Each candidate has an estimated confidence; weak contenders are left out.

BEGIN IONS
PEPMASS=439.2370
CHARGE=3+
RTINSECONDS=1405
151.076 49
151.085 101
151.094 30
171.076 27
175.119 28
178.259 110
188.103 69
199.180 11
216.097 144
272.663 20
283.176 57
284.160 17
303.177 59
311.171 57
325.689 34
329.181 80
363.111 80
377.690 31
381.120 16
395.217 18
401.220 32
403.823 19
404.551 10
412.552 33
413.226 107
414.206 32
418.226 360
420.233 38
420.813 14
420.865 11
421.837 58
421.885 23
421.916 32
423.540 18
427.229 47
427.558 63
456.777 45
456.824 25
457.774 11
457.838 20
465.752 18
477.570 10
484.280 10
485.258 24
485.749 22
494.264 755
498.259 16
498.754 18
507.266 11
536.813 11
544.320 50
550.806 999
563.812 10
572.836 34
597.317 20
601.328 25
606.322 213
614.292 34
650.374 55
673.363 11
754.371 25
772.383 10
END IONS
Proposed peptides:
* NTIGKEEIQQR [99%]
PTMs: none; Theoretical neutral mass: 1314.6892 Da; Mass error: -0.0 ppm; Backbone bonds with an ion: 8 of 10; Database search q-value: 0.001; Protein's organism: Homo sapiens; Neutral mass: 1314.689 Da
Ions assigned:
  175.12 y1
  303.18 y2
  544.32 y4
  272.66 y4(2+)
  673.36 y5
  465.75 y7(2+)
  494.26 y8(2+)
  550.81 y9(2+)
  601.33 y10(2+)
  401.22 y10(3+)
  216.10 b2
  329.18 b3
  772.38 b7
  507.27 b9(2+)
  413.23 y3-18
  414.21 y3-17
  485.26 y8-18(2+)
  485.75 y8-17(2+)
  311.17 b3-18
  754.37 b7-18
  377.69 b7-18(2+)
  498.26 b9-18(2+)
  498.75 b9-17(2+)
  188.10 a2

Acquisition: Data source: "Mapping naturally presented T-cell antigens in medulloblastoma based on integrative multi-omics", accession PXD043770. The sample was taken from Homo sapiens. Recorded for this sample: material: brain tumor tissue; clinical group: medulloblastoma; extract: HLA class I immunoprecipitation (W6/32). Digestion: none; peptides measured without protease treatment. MS instrument: Orbitrap Fusion Lumos | fragmentation: CID.